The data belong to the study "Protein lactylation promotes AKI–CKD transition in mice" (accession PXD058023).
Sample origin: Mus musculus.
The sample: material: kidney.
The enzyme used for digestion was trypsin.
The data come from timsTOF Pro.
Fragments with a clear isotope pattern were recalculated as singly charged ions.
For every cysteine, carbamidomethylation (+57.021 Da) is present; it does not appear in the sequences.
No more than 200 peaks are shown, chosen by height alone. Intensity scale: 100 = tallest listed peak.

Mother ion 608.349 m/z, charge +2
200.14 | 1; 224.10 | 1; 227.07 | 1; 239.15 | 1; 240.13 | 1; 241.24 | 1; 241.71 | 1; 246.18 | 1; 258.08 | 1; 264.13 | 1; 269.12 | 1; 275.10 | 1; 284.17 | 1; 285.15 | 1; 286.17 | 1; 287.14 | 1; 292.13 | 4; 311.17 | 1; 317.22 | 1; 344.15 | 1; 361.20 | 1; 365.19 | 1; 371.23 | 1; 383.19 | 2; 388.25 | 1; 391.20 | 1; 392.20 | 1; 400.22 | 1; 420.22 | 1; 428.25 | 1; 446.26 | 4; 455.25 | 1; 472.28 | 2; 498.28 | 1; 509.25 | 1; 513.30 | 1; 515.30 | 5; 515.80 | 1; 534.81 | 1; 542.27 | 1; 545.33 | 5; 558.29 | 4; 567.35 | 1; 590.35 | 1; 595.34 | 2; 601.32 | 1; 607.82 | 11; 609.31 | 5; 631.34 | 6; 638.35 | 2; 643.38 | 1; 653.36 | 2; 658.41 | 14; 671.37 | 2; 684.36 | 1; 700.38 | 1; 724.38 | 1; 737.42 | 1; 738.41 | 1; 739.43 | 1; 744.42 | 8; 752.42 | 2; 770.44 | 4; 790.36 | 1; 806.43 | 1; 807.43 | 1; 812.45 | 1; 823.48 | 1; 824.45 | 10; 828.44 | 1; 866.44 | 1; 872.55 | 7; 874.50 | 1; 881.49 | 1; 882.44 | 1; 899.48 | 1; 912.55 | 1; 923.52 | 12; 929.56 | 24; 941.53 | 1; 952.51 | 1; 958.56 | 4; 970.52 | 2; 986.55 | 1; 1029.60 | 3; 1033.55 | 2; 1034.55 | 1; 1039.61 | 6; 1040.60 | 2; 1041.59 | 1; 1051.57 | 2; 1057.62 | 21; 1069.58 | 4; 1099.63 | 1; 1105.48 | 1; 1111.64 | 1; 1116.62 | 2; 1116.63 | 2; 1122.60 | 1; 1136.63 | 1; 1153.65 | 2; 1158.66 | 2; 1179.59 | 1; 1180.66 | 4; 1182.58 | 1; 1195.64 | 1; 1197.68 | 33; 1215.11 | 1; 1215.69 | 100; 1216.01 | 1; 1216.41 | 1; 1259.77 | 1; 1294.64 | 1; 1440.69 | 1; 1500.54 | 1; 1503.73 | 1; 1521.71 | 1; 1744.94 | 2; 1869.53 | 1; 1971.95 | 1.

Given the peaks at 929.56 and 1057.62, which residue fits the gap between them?
Gap of 128.06 observed, consistent with residue mass 128.06 for glutamine (Q).

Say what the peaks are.
1215.69 is precursor | 929.56 is y8 | 1057.62 is y9 | 658.41 is y6 | 872.55 is y7 | 1039.61 is y9-H2O | 545.33 is y5 | 558.29 is b5 | 1069.58 is b10 | 446.26 is y4 | 770.44 is b7 | 671.37 is b6 | 1158.66 is y10 | 970.52 is b9 | 1051.57 is b10-H2O | 752.42 is b7-H2O | 653.36 is b6-H2O | 899.48 is b8 | 317.22 is y3 | 287.14 is b3 | 1041.59 is a10 | 513.30 is internal QGK(hib)I | 344.15 is b4 | 428.25 is y4-H2O | 643.38 is a6 | 952.51 is b9-H2O | 269.12 is b3-H2O | 400.22 is internal QGK(hib) | 246.18 is y2

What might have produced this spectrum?
GTQGK(hib)IVEAVK, 90%

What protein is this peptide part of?
Alpha-1-antitrypsin 1-2 (Serpina1b, P22599), residues 182 to 192; it is shared, with other genes numbering 3.

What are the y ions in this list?
y2, y3, y4, y5, y6, y7, y8, y9 and y10.

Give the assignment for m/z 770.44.
m/z: 770.44 | Ion: b7 | Description: the first 7 residues (GTQGKIV), charge 1+

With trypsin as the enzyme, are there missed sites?
Zero missed sites.